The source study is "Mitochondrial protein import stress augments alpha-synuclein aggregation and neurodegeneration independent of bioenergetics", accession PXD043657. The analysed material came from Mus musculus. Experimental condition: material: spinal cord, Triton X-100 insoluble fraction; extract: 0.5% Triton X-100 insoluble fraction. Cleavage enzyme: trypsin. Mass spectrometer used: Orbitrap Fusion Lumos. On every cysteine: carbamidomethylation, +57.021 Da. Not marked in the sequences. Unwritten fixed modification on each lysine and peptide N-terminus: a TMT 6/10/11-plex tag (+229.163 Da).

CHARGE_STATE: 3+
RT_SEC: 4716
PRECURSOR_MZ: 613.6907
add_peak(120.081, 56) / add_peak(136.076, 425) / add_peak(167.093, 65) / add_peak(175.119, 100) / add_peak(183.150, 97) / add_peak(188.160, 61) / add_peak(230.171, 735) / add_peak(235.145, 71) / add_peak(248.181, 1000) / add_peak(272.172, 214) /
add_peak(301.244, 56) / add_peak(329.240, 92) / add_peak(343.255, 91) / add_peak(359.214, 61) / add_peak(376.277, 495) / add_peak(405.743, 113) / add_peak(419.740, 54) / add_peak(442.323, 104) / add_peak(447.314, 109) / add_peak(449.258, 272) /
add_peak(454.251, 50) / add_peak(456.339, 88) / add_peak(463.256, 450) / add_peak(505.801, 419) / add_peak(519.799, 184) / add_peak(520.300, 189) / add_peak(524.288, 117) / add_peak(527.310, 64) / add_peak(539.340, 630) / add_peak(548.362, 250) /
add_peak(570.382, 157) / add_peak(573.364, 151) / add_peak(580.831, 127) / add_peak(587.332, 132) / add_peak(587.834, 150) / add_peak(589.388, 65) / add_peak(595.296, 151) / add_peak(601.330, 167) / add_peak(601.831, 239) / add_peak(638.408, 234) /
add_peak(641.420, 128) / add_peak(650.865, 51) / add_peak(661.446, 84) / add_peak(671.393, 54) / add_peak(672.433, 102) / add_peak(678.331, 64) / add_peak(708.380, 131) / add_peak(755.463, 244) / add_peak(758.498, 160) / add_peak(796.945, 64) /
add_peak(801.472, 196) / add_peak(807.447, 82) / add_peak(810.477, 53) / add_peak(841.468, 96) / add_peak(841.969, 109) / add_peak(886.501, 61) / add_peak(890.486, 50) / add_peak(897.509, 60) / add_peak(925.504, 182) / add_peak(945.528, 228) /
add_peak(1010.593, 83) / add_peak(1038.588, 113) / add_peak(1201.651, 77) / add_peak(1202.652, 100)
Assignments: 175.119 -> y1+ +R; 419.740 -> y7++; 925.504 -> y8+ +S; 463.256 -> y8++; 1038.588 -> y9+ +L; 519.799 -> y9++; 454.251 -> y8-H2O++; 230.171 -> intact tag; 520.300 -> y9++ isotope
Shortlist:
1) QLSRSLSADLRHAR, probability 90%
Chemical formula: C74[13C]4H136N27[15N]O23 | Monoisotopic mass: 1838.0438 Da | Intensity explained: 19% | Bond coverage: 4 of 13 | Source protein: Microtubule organization protein AKNA (Akna, Q80VW7) | Residues: 1383-1396 | Protein's organism: Mus musculus
Likely interfering peptide: VIMVTGDHPITAK [z=3] - 376.277 -> y1+; 442.323 -> b2+; 447.314 -> y2+; 548.362 -> y3+; 573.364 -> b3+; 661.446 -> y4+; 672.433 -> b4+; 758.498 -> y5+; 1010.593 -> y7+